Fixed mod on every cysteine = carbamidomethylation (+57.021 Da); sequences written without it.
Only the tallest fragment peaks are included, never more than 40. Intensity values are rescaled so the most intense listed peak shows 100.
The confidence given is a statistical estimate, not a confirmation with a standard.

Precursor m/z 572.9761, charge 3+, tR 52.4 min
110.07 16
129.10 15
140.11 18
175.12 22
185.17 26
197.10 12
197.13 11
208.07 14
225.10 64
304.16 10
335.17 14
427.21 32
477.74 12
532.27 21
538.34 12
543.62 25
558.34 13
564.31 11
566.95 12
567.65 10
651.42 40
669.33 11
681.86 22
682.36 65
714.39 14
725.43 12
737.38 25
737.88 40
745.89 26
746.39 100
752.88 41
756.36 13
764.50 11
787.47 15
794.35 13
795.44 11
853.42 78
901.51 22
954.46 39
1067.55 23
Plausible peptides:
* VISSIEQK[Propionyl]TERNEK	doubtful
* VISSIEQKTERNEK[Propionyl]	doubtful
Assigned peaks, taking the likeliest candidate: 752.88 -> y12^2; 129.10 -> y1-H2O; 185.17 -> a2

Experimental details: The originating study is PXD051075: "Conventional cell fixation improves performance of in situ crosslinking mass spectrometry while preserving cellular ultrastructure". Species in the dataset: Escherichia coli and Homo sapiens. Conditions of this sample: strain: A549; material: cells; treatment: no fixation; dose: 1 mM labeling reagent; time: 30 min labeling; medium: Ham's F-12K with 10% FBS. Protease used: trypsin. Instrument and fragmentation method: Orbitrap Eclipse, HCD.